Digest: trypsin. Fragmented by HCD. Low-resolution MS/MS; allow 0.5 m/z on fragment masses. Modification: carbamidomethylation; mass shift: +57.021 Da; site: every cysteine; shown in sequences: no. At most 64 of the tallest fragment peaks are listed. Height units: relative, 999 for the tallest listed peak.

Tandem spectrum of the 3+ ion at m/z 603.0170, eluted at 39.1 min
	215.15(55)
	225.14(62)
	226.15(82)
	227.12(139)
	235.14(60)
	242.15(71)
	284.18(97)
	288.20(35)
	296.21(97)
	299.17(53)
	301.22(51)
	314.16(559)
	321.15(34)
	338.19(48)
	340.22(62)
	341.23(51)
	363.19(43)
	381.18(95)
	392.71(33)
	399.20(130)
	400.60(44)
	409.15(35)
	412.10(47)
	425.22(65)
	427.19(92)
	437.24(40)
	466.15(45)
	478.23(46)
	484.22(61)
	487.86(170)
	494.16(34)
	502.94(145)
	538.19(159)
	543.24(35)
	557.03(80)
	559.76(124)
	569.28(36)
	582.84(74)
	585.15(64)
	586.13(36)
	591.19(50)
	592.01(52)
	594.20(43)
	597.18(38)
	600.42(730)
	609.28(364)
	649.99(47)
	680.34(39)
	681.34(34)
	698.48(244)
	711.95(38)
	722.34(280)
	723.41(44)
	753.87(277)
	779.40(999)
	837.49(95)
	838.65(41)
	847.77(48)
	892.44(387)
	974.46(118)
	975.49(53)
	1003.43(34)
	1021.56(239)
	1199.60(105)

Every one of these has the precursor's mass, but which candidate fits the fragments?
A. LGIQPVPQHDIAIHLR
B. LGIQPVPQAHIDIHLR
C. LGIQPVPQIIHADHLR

A, which is LGIQPVPQHDIAIHLR.

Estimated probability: 99%
What each peak is: y2 (288.20); y3 (425.22); y4 (538.19); y5 (609.28); y6 (722.34); y7 (837.49); y8 (974.46); y8²⁺ (487.86); y10 (1199.60); y10²⁺ (600.42); y11²⁺ (649.99); y12²⁺ (698.48); b3 (284.18); b4 (412.10); y13-NH3²⁺ or y13-H2O²⁺ (753.87); y6 iso1 (723.41); y7 iso1 (838.65); y8 iso1 (975.49)